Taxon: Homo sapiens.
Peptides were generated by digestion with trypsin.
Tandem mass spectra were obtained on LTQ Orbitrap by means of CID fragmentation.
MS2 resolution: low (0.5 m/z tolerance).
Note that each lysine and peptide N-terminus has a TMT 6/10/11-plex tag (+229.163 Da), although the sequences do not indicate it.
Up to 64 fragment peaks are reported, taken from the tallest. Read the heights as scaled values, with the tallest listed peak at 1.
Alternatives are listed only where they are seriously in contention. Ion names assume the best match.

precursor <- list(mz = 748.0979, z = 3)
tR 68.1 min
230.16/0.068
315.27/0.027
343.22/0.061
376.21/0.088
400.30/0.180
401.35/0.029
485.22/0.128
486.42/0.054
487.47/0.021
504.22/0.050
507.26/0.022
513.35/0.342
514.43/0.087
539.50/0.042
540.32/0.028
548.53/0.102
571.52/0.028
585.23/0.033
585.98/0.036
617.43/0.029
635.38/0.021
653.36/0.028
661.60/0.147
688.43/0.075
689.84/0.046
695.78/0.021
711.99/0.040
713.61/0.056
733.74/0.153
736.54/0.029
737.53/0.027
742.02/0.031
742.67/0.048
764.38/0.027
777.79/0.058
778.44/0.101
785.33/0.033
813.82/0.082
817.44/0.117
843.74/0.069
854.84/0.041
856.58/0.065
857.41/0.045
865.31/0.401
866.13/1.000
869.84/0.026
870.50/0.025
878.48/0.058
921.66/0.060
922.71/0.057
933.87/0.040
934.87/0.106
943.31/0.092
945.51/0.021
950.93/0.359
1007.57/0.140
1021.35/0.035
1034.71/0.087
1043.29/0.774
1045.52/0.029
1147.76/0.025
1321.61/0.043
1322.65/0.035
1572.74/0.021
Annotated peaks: none made
Candidate: none found